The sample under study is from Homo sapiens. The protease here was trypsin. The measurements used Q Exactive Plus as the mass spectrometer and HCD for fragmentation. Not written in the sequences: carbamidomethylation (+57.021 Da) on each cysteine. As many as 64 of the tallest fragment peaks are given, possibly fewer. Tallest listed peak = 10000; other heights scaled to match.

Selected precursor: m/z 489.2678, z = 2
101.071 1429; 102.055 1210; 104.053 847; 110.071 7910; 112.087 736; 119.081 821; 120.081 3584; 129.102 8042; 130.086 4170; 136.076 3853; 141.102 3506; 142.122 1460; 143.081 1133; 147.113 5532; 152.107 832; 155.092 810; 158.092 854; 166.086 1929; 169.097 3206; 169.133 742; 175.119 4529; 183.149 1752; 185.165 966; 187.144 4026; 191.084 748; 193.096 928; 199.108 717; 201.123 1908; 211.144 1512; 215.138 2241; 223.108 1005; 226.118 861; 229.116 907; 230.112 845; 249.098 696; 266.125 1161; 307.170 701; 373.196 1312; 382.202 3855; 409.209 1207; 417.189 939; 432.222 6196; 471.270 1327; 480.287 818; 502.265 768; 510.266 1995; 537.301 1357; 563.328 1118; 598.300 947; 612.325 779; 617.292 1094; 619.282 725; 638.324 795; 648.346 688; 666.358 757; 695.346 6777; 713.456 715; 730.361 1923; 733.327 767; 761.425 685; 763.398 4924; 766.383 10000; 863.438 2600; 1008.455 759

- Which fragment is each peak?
  147.113 is y1+ | 409.209 is y3+ | 537.301 is y4+ | 763.398 is y6+ | 382.202 is y6++ | 215.138 is b2+ | 129.102 is y1-H2O+ | 130.086 is y1-NH3+ | 373.196 is y6-H2O++ | 187.144 is a2+ | 502.265 is internal-PEKF | 617.292 is internal-PEKFD | 102.055 is E immonium | 120.081 is F immonium

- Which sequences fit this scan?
  LTPEKFDK (95%)

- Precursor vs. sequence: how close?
  The calculated m/z equals 489.2687; accordingly, the error equals -1.9 ppm.